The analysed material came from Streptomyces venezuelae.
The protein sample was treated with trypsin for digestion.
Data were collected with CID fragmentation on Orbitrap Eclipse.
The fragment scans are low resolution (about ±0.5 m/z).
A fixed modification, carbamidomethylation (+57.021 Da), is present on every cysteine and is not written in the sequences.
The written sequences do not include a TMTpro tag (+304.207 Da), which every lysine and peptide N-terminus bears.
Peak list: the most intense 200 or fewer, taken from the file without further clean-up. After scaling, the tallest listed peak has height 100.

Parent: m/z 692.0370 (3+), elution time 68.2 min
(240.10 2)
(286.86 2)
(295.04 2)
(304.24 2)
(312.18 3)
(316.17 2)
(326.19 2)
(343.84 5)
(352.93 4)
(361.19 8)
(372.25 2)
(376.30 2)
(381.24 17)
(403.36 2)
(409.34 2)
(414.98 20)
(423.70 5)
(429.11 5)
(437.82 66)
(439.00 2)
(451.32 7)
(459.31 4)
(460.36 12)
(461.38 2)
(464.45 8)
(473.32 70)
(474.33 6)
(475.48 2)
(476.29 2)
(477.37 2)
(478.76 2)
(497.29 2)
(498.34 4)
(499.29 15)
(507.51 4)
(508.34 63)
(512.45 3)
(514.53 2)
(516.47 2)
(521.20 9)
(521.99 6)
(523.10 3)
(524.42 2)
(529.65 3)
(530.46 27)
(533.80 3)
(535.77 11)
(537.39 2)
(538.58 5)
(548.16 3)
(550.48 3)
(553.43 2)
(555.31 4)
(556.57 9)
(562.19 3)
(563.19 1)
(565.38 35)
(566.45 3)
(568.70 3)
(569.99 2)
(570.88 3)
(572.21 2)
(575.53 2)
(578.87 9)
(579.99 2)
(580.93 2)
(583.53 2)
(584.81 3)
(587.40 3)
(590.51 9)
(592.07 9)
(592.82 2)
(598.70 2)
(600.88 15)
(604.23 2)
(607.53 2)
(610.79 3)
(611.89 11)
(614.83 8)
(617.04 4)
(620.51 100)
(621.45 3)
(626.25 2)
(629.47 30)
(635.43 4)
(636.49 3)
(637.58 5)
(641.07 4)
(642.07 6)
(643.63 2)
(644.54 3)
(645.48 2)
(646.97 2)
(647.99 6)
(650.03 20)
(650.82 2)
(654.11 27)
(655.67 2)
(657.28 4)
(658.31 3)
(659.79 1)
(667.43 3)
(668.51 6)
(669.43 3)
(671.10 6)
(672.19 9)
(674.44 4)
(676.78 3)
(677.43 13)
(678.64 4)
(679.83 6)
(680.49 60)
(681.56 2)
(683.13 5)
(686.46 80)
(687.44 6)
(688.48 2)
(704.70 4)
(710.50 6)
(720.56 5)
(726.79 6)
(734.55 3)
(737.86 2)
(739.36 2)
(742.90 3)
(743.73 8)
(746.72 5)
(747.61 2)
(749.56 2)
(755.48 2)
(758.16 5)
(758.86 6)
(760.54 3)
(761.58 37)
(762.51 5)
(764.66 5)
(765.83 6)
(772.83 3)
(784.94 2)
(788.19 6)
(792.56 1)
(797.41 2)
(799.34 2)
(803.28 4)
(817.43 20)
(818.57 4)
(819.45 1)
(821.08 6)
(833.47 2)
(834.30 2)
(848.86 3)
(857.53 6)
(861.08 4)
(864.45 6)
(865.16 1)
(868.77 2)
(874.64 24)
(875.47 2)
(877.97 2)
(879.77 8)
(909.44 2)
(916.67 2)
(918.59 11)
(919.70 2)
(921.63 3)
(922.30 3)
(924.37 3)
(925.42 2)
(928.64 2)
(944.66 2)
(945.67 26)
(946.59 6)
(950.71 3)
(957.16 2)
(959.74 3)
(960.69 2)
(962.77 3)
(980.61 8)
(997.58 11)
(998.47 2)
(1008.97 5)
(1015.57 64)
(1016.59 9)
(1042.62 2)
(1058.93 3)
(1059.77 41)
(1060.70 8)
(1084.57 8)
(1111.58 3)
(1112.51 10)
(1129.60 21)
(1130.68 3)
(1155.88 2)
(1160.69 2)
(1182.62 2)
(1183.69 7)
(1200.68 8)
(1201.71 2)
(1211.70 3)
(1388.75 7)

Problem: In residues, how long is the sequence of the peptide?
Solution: Residue count: 17.

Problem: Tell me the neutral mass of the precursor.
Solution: 2073.089 Da, calculated as (m/z − 1.00728) × 3.

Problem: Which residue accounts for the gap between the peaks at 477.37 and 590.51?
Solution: Difference 113.14, in line with leucine or isoleucine (L/I) (residue mass 113.08).

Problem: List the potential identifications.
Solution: ATINGIANPTMPEVGER - 99%

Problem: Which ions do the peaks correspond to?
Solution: y3 (361.19), b6^2 (437.82), y4 (460.36), y4 iso1 (461.38), b2 (477.37), y9-H2O^2 (499.29), y9^2 (508.34), b8^2 (530.46), y10-H2O^2 (556.57), y10^2 (565.38), b9^2 (578.87), b3 (590.51), y11-H2O^2 (592.07), y11^2 (600.88), b10-H2O^2 (620.51), b10^2 (629.47), y6 (686.46), y6 iso1 (687.44), b5 (761.58), b5 iso1 (762.51), y7 (817.43), y7 iso1 (818.57), b6 (874.64), b6 iso1 (875.47), y8 (918.59), y8 iso1 (919.70), b7 (945.67), b7 iso1 (946.59), y9-H2O (997.58), y9-H2O iso1 (998.47), y9 (1015.57), y9 iso1 (1016.59), b8 (1059.77), b8 iso1 (1060.70), y10 (1129.60), y10 iso1 (1130.68), y11 (1200.68), y11 iso1 (1201.71), b11 (1388.75)